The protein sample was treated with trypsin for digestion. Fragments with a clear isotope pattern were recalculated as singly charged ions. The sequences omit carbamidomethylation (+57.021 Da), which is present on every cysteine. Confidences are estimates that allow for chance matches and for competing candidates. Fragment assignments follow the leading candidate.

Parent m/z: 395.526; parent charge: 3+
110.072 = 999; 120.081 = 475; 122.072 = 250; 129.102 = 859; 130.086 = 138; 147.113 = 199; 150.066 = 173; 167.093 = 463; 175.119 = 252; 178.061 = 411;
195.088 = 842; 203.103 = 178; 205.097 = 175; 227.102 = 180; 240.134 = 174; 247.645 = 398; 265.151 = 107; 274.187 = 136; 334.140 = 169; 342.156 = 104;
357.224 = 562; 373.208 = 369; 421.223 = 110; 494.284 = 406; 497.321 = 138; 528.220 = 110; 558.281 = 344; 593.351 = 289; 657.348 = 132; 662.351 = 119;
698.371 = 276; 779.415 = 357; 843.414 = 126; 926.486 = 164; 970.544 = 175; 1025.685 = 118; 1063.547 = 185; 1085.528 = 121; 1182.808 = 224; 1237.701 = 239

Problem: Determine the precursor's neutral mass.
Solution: The expression (m/z − 1.00728) × 3 evaluates to 1183.556 Da.

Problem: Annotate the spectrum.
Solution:
175.12  y1 +R
274.19  y2 +V
421.22  y3 +M(ox)
558.28  y4 +H
657.35  y5 +V
843.41  y7 +GE
195.09  b2 +GH
342.16  b3 +F
528.22  b5 +GE
357.22  y3-CH4SO
494.28  y4-CH4SO
593.35  y5-CH4SO
779.42  y7-CH4SO
926.49  y8-CH4SO
1063.55  y9-CH4SO
167.09  a2
334.14  internal FGE
110.07  Imm-H
120.08  Imm-F

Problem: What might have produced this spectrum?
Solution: GHFGEVHM(ox)VR, probability 99%

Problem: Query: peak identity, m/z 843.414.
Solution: You are looking at y7 at m/z 843.414, which corresponds to the last 7 residues (GEVHMVR), charge 1+.

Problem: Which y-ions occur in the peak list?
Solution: y1, y2, y3, y4, y5 and y7.

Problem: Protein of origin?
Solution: Citron rho-interacting kinase isoform X1 (LOC118274719, A0A9R0DCT7, Spodoptera frugiperda), residues 96 to 105; number of other genes with the same peptide: 2.